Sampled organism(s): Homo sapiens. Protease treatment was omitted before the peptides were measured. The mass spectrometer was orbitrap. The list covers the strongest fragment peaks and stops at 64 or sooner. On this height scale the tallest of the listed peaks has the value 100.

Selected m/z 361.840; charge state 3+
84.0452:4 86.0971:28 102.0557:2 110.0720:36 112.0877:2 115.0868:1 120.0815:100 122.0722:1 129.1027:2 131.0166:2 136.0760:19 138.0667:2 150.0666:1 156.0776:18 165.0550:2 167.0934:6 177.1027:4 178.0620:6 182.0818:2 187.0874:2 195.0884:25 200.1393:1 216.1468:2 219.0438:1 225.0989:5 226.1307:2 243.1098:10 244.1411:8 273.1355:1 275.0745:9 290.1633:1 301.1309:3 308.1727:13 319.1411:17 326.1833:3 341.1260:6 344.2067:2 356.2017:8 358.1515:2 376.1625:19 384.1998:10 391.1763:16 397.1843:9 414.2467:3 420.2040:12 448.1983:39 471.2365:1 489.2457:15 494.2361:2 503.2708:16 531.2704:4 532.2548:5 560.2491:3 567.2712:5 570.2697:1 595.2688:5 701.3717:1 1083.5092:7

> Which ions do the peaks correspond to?
182.0818 y1 +Y; 319.1411 y2 +H; 376.1625 y3 +G; 489.2457 y4 +I; 244.1411 b2 +RS; 391.1763 b3 +M(+15.99); 448.1983 b4 +G; 595.2688 b5 +F; 301.1309 y2-H2O; 358.1515 y3-H2O; 471.2365 y4-H2O; 226.1307 b2-H2O; 187.0874 b3-H2O²⁺; 384.1998 b4-CH4SO; 531.2704 b5-CH4SO; 701.3717 b7-CH4SO; 216.1468 a2; 420.2040 a4; 567.2712 a5; 1083.5092 prec; 167.0934 int. GH-CO; 195.0884 int. GH; 308.1727 int. IGH; 86.0971 immonium L/I; 110.0720 immonium H; 112.0877 immonium R-NH3; 120.0815 immonium F; 136.0760 immonium Y

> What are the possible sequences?
RSM(+15.99)GFIGHY
Estimated confidence: high, 99%
Close rivals: none close